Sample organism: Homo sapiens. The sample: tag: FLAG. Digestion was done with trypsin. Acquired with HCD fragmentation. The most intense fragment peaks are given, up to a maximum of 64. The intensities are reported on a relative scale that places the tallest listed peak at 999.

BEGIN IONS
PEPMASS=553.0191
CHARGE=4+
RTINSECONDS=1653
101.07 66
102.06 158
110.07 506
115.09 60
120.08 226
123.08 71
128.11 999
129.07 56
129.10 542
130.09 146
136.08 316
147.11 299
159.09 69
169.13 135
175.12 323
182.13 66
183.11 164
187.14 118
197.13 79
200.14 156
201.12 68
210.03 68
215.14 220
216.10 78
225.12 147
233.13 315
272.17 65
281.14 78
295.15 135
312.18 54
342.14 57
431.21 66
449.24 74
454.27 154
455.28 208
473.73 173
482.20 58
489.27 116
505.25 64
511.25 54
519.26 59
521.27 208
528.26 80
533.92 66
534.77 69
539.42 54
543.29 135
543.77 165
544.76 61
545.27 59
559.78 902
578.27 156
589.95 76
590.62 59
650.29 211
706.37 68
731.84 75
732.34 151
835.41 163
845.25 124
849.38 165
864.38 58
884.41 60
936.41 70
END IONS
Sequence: [Acetyl]-LSGAAPAHSAADPWEKEHHR
Estimated probability: 0.99
Formula: C96H141N31O30 | Error: +0.6 ppm | From protein: Protein PIMREG (PIMREG, Q9BSJ6) | Taxon: Homo sapiens
Fragment annotation:
GA-CO internal: 101.07
immonium E: 102.06
immonium H: 110.07
a1+: 128.11
GA internal: 129.07
immonium W: 159.09
y1+: 175.12
a2+: 215.14
SGA internal: 216.10
y3++: 225.12
y2-NH3+: 295.15
y2+: 312.18
y3+: 449.24
y7++: 511.25
b6-H2O+: 521.27
y13+++: 533.92
y8++: 559.78
y4+: 578.27
y15+++: 589.95
y5+: 706.37
y12++: 731.84
y6+: 835.41
y15++: 884.41